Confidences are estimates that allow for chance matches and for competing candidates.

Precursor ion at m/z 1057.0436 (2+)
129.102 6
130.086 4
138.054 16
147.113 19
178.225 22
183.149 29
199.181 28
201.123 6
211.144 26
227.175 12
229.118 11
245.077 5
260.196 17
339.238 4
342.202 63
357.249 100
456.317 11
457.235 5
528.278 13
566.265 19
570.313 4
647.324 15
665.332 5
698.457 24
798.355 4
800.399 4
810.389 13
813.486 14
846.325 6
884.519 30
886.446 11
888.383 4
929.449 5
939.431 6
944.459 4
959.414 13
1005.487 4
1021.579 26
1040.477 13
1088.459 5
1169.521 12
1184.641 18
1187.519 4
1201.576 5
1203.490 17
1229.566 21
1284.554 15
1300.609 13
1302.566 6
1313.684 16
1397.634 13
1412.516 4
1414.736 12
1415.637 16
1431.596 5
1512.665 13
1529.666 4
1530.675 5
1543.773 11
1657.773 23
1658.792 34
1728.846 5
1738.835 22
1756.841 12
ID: LLDIDETEYHADGGKVPIK - very high, 99%
Modified residues: none | Chemical formula: C94H149N23O32 | Share of listed intensity explained: 74% | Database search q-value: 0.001 | Protein match: Receptor tyrosine-protein kinase erbB-2 (ERBB2, P04626) | Neutral mass: 2112.073 Da | Stretches of unproven order: none
Ion assignments:
- y1, 147.113
- y2, 260.196
- y3, 357.249
- y4, 456.317
- y7, 698.457
- y8, 813.486
- y9, 884.519
- y10, 1021.579
- y11, 1184.641
- y12, 1313.684
- y13, 1414.736
- y14, 1543.773
- y15, 1658.792
- y16^2, 886.446
- b2, 227.175
- b3, 342.202
- b5, 570.313
- b7, 800.399
- b8, 929.449
- b10, 1229.566
- b11, 1300.609
- b12, 1415.637
- b14, 1529.666
- b15, 1657.773
- b16, 1756.841
- y1-18, 129.102
- y1-17, 130.086
- y3-18, 339.238
- b12-18, 1397.634
- b16-18, 1738.835
- a2, 199.181
- a10, 1201.576
- a16, 1728.846
- internal PI-28, 183.149
- internal LD-28, 201.123
- internal PI, 211.144
- internal LD, 229.118
- internal DE, 245.077
- b14 M+1, 1530.675

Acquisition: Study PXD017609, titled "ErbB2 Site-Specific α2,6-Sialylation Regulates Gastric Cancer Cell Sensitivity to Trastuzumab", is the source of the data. The sample was sourced from Homo sapiens. Sample conditions: material: ErbB2 immunoprecipitate, gel band. Cleavage enzyme: trypsin. Measured on Orbitrap Fusion (HCD).